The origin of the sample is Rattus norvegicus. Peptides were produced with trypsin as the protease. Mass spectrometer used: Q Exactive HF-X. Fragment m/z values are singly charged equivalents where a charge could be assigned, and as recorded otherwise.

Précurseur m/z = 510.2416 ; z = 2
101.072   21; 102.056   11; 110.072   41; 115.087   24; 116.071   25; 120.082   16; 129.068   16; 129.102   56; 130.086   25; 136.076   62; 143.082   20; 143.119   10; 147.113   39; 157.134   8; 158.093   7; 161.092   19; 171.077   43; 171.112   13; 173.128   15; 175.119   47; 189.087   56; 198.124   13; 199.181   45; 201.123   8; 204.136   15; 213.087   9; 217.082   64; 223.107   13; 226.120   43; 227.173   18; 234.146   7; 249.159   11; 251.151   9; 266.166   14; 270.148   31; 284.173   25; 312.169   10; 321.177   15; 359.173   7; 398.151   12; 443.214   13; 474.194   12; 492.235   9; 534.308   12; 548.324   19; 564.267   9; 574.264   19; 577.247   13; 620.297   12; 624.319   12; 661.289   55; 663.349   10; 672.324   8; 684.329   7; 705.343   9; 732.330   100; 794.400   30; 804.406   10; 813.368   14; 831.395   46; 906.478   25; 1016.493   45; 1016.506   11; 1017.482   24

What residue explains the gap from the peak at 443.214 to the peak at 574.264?
gap=131.050; residue=methionine (M); residue mass=131.040

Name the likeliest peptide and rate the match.
STVASMMHR (high)

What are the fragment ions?
110.072 imm(H), 158.093 y1-NH3, 161.092 a2, 171.077 b2-H2O, 175.119 y1, 189.087 b2, 270.148 b3-H2O, 443.214 y3, 574.264 y4, 661.289 y5, 732.330 y6, 831.395 y7